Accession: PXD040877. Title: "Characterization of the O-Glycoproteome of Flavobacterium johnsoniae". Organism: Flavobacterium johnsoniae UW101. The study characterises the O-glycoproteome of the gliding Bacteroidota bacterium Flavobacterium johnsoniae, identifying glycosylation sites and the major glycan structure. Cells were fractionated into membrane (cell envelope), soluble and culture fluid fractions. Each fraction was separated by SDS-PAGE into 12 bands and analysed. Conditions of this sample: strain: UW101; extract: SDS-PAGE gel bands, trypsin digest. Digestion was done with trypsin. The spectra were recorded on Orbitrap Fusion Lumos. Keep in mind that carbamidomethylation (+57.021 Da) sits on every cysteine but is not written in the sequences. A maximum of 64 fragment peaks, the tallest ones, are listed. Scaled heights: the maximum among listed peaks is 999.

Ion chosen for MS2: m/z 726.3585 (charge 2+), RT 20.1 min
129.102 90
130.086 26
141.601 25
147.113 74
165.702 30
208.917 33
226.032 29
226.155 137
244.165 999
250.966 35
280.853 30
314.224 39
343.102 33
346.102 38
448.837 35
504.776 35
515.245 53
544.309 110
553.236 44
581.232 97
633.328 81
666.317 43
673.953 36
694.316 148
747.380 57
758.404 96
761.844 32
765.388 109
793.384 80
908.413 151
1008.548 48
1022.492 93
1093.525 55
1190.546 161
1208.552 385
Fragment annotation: y1-H2O (129.102), y1-NH3 (130.086), y1 (147.113), y2-H2O (226.155), y2 (244.165), y9 2+ (504.776), y5 (544.309), a6 (553.236), b6 (581.232), y12 2+ (633.328), a7 (666.317), b7 (694.316), y7 (758.404), a8 (765.388), b8 (793.384), b9 (908.413), y9 (1008.548), b11 (1093.525), b12-H2O (1190.546), b12 (1208.552)
Peptide: ADAGEHIVDGKDPK, 99%
Mods: none; Calculated mass: 1450.7052 Da; Matched intensity: 83%; Protein match: Uncharacterized conserved protein UCP016719 (Fjoh_4816, A5FAF7); Protein positions: 101-114; Organism: Flavobacterium johnsoniae; Neutral mass: 1450.702 Da; Termini: one end was not made by the enzyme; Stretches of unproven order: A1-D2, A3-E5, G10-K11